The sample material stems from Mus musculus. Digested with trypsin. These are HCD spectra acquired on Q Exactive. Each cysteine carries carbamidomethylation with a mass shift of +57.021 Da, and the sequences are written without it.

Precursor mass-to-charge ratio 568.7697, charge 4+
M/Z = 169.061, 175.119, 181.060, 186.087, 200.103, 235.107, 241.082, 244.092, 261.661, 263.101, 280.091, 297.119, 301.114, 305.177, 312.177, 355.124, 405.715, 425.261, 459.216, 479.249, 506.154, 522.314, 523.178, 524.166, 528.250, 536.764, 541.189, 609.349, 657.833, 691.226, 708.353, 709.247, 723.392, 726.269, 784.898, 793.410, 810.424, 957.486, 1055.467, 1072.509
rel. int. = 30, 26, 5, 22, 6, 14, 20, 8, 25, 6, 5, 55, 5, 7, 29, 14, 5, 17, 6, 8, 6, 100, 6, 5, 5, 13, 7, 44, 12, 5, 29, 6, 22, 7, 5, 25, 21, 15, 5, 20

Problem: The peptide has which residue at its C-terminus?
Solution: Residue: arginine (R).

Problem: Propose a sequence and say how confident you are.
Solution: EGQEDQGLTK(+114.04)DFSNSPLHR
Confidence: 0.99
Close rivals: none in contention

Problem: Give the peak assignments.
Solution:
169.06,b2-18
175.12,y1
186.09,GQ internal
235.11,FS internal
244.09,DQ internal
261.66,y4^2+
263.10,DF internal
297.12,b3-18
301.11,DQG internal
305.18,y5^2+
312.18,y2
405.72,y7^2+
425.26,y3
459.22,TK(+114.04)D internal
479.25,y8^2+
522.31,y4
528.25,y9-17^2+
536.76,y9^2+
541.19,b5-18
609.35,y5
657.83,y10^2+
708.35,y11^2+
723.39,y6
726.27,b7-18
784.90,y13-17^2+
793.41,y13^2+
810.42,y7
957.49,y8
1072.51,y9

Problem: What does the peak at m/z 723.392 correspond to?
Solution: m/z 723.392, ion y6, the last 6 residues (NSPLHR), charge 1+.